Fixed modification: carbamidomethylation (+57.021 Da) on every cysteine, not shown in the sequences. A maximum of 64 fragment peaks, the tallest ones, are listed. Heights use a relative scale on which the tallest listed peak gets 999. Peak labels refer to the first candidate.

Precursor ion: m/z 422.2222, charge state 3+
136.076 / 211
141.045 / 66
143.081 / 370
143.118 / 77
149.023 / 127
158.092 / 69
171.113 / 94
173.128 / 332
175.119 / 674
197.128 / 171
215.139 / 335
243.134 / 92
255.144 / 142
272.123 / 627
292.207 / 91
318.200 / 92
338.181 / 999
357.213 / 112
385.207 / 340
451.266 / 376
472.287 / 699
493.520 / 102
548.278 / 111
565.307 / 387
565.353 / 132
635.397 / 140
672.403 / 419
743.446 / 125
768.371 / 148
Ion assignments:
y1 +R	175.119
y2 +Y	338.181
y3 +I	451.266
y4 +N	565.307
b2 +AA	143.081
b3 +E	272.123
b4 +I	385.207
y1-NH3	158.092
y4-NH3	548.278
a4	357.213
internal EI-CO	215.139
internal EI	243.134
immonium Y	136.076
Ranking:
#1 AAEILSDNIYR (99%)
Formula: C55H89N15O19
Calculated mass: 1263.6459 Da
Bond coverage: 7 of 10
Organism: Mus musculus
Observed mass: 1263.645 Da

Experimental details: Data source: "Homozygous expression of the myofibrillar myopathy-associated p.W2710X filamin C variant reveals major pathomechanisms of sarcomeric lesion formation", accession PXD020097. Origin (species): Mus musculus. Recorded for this sample: material: soleus muscle fiber sarcoplasm, laser-microdissected; extract: tryptic digest. The protease used was trypsin. Measured on Q Exactive.